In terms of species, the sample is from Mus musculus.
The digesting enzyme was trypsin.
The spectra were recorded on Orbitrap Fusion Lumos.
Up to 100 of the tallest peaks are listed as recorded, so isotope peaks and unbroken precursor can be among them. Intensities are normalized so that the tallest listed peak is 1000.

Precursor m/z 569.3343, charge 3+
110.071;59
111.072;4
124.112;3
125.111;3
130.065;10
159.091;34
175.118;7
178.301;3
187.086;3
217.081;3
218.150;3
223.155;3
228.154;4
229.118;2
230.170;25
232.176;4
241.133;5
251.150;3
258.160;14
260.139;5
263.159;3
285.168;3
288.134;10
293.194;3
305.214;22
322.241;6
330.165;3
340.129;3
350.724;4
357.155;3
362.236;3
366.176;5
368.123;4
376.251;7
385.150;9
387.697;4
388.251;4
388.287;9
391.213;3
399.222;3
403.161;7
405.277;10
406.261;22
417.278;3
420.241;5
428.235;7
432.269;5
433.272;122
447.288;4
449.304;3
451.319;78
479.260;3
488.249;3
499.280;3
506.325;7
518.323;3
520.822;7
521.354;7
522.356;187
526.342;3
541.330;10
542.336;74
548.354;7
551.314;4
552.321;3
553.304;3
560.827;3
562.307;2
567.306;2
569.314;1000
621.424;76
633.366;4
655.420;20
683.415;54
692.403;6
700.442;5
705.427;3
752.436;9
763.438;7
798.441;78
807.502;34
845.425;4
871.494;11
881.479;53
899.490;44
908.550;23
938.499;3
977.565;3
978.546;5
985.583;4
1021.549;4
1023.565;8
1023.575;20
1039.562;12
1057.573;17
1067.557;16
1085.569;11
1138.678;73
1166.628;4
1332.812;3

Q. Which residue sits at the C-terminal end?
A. Lysine (K).

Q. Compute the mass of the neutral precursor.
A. 1704.981 Da, from (m/z − 1.00728) × 3.

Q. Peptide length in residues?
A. Number of residues: 9.

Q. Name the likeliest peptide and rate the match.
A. (tmtpro)-QHIN(deam)TWVAK(tmtpro), probability 0.99

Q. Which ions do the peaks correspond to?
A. 451.319 y1, 522.356 y2, 621.424 y3, 807.502 y4, 908.550 y5, 1023.575 y6, 433.272 b1, 683.415 b3, 798.441 b4, 899.490 b5, 1085.569 b6, 553.304 b2-NH3, 391.213 b4-NH3²⁺, 881.479 b5-H2O, 1067.557 b6-H2O, 1166.628 b7-H2O, 405.277 a1, 542.336 a2, 655.420 a3, 871.494 a5, 1057.573 a6, 217.081 int. N(deam)T, 223.155 int. HI-CO, 229.118 int. IN(deam), 251.150 int. HI, 260.139 int. TW-CO, 288.134 int. TW, 330.165 int. IN(deam)T, 366.176 int. HIN(deam), 385.150 int. N(deam)TW-H2O, 403.161 int. N(deam)TW, 110.071 imm. H, 159.091 imm. W, 305.214 whole tag